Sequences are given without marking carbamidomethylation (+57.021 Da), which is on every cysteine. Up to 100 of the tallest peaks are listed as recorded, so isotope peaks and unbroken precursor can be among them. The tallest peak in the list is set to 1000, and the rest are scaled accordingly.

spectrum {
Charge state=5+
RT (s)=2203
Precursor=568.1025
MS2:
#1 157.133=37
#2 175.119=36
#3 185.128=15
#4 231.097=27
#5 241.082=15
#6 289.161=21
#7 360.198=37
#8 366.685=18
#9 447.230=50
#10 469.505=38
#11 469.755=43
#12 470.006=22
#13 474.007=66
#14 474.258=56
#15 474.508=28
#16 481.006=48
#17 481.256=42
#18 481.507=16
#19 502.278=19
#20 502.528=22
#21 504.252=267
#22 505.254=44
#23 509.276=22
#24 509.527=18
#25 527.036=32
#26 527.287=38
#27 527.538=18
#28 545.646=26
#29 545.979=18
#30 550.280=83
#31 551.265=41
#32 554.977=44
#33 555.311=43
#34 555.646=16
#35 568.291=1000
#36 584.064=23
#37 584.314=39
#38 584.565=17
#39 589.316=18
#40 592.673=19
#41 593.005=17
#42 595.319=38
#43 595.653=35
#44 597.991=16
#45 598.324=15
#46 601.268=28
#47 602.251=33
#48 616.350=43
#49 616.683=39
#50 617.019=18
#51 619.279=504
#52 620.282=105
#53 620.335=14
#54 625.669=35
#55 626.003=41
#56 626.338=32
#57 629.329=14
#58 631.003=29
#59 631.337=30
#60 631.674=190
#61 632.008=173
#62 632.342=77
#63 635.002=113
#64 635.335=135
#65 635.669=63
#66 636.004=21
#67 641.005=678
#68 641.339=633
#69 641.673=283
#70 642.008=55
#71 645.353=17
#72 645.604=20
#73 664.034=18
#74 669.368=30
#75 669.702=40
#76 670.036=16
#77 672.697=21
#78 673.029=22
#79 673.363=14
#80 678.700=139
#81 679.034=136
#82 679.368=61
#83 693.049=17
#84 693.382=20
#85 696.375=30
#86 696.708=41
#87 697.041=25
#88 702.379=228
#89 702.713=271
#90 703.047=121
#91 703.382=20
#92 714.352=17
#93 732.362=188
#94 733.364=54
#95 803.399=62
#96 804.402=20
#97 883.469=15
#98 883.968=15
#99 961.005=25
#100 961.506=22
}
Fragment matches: 175.119 (y1), 289.161 (y2), 360.198 (y3), 447.230 (y4), 504.252 (y5), 619.279 (y6), 732.362 (y7), 366.685 (y7 2+), 803.399 (y8), 595.319 (b15 3+), 961.005 (b16 2+), 641.005 (b16 3+), 678.700 (b17 3+), 702.379 (b18 3+), 601.268 (y6-H2O), 602.251 (y6-NH3), 714.352 (y7-H2O), 241.082 (b2-H2O), 883.469 (b15-H2O 2+), 231.097 (a2), 157.133 (int(LA-CO)), 185.128 (int(LA)), 505.254 (y5 iso1), 595.653 (b15 3+ iso1), 620.282 (y6 iso1), 641.339 (b16 3+ iso1), 641.673 (b16 3+ iso2), 642.008 (b16 3+ iso3), 679.034 (b17 3+ iso1), 679.368 (b17 3+ iso2), 702.713 (b18 3+ iso1), 703.047 (b18 3+ iso2), 703.382 (b18 3+ iso3), 733.364 (y7 iso1), 804.402 (y8 iso1), 883.968 (b15-H2O 2+ iso1), 961.506 (b16 2+ iso1)
Call: EEPELRPRPPRPLESHLAIN(deam)GSANR
Match probability: 0.99
Lower-ranked matches: nothing close
Mods: deamidation on N20
Precursor error: +0.8 ppm
Share of listed intensity explained: 56%
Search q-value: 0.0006
Protein's organism: Mus musculus
Measured neutral mass: 2835.476 Da
Order not fixed by the main ion series: E1-S15

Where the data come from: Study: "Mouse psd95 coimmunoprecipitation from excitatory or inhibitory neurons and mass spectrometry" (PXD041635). In terms of species, the sample is from Mus musculus. Conditions of this sample: genotype: PSD95-GFP knock-in, Cre in CaMKII excitatory neurons; neuron type: excitatory; extract: GFP nanobody pull-down of PSD95 complexes. Enzyme used for proteolysis: trypsin. MS2 spectra: HCD, acquired on LTQ.